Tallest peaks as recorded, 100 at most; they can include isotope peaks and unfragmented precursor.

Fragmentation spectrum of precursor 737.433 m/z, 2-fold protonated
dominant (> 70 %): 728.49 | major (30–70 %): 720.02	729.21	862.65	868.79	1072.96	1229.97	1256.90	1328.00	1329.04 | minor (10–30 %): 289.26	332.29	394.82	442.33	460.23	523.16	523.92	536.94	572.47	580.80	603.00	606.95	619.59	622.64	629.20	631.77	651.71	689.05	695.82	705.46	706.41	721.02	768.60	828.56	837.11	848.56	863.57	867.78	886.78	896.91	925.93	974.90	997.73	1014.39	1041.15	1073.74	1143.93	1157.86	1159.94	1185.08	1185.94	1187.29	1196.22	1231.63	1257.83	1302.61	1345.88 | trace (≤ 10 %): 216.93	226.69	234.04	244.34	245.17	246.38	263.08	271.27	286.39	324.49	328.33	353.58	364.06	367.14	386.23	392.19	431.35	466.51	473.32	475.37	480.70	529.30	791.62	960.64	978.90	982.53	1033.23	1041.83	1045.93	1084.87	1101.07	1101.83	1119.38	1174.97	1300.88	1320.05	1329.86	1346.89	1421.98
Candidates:
#1 [Delta:H(2)C(2)]-AFSQFVRPLIAAK (85%)
Modified residues: an acetaldehyde adduct on the N-terminus; Matched intensity: 40%; Protein match: Chromodomain-helicase-DNA-binding protein 4 (CHD4, Q14839); Position in protein: 180-192; Observed mass: 1472.851 Da; Order not fixed by the main ion series: P8-L9
Peak annotations: 271.27 = y3-H2O | 289.26 = y3 | 332.29 = b3 | 442.33 = b4-H2O | 460.23 = b4 | 629.20 = b11^2 | 689.05 = y12^2 | 728.49 = precursor-H2O^2 | 768.60 = y7 | 862.65 = b7 | 863.57 = b7 iso1 | 867.78 = y8 | 997.73 = y9-NH3 | 1072.96 = b9 | 1185.94 = b10 | 1229.97 = y11 | 1256.90 = b11 | 1257.83 = b11 iso1 | 1328.00 = b12 | 1329.04 = b12 iso1

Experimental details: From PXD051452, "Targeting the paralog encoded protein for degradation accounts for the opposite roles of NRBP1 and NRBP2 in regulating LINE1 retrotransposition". The origin of the sample is Homo sapiens. The sample: strain: MCF-7; material: cells; extract: immunoprecipitate, in-gel trypsin digest. Digestion enzyme: trypsin. Expect fragment mass errors of up to 0.5 m/z.